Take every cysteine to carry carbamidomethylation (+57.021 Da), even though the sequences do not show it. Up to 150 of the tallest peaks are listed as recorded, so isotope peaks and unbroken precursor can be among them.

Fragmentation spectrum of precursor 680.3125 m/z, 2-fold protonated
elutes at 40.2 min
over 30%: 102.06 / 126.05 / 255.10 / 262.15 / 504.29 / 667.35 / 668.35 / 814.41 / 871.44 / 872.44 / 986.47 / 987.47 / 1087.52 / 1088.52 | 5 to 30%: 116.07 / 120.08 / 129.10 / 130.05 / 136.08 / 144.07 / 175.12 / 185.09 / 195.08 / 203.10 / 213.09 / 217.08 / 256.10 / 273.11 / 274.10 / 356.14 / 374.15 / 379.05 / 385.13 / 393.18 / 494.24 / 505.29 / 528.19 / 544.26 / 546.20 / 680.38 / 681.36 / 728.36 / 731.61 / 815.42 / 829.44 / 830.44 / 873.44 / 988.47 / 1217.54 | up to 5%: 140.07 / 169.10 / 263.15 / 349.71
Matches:
  [+42.0106]-TETDGFYK[+114.0429]SR, 0.99
PTMs: acetylation on the N-terminus and a diglycine remnant of ubiquitin on K8
Calculated mass: 1358.6103 Da
Explained intensity: 79%
Bond coverage: 9 of 9
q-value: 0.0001
Source protein: Caspase-6 (Casp6, O08738)
Position in protein: 2-11
Measured neutral mass: 1358.610 Da
Order not shown by the fragments: none
Identified fragments: 175.12 y1, 262.15 y2, 504.29 y3, 667.35 y4, 814.41 y5, 871.44 y6, 986.47 y7, 1087.52 y8, 544.26 y8++, 144.07 b1, 273.11 b2, 374.15 b3, 546.20 b5, 255.10 b2-H2O, 356.14 b3-H2O, 528.19 b5-H2O, 116.07 a1, 217.08 internal TD, 274.10 internal TDG, 102.06 immonium E, 120.08 immonium F, 136.08 immonium Y, 256.10 b2-H2O isotope, 263.15 y2 isotope, 505.29 y3 isotope, 668.35 y4 isotope, 815.42 y5 isotope, 872.44 y6 isotope, 873.44 y6 2nd isotope, 987.47 y7 isotope, 988.47 y7 2nd isotope, 1088.52 y8 isotope

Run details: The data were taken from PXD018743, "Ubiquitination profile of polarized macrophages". Source species: Mus musculus. Experimental condition: material: macrophages; treatment: lipopolysaccharide; extract: K-ε-GG ubiquitin remnant peptide enrichment. Digestion protease: trypsin. Spectra from Q Exactive, fragmentation method HCD.